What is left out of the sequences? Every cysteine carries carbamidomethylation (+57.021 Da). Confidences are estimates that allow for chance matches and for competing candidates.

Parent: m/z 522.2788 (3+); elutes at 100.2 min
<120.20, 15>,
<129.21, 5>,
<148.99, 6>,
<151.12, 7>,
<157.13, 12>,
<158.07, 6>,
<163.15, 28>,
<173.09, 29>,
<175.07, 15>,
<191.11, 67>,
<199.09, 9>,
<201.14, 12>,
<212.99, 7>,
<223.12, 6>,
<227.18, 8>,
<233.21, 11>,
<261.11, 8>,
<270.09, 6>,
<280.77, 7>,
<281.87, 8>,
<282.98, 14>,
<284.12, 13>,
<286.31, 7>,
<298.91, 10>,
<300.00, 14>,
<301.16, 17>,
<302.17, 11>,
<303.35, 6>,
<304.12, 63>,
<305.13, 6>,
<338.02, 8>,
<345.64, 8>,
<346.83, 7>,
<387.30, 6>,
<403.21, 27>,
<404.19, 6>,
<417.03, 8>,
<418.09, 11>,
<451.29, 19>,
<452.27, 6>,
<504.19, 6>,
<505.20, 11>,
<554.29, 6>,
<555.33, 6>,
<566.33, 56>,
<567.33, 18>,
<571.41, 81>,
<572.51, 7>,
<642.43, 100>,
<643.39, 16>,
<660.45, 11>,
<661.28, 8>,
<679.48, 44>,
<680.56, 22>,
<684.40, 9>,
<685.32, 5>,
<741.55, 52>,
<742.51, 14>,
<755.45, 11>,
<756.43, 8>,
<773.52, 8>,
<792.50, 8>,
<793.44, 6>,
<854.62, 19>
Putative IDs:
* SIEETAAAILDLYR	99%
PTMs: none; Formula: C69H113N17O24; Theoretical neutral mass: 1563.8144 Da; Explained intensity: 24%; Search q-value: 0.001; Protein's organism: Methylorubrum extorquens; Order taken from the database: S1-I2, E3-A8, L12-Y13
Explained peaks: 157.13 y1-H2O | 173.09 a2 | 175.07 y1 | 201.14 b2 | 387.30 b8 2+ | 451.29 y3 | 452.27 y3 M+1 | 566.33 y4 | 567.33 y4 M+1 | 679.48 y5 | 680.56 y5 M+1 | 773.52 b8 | 792.50 y6

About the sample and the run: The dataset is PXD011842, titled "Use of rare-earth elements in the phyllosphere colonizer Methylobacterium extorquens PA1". The sample analysed here came from Methylorubrum extorquens PA1. Sample conditions: strain: PA1; material: bacterial cells. Digestion was done with trypsin. How were the spectra acquired? On Orbitrap Fusion, using HCD. The fragment scans are low resolution (about ±0.5 m/z).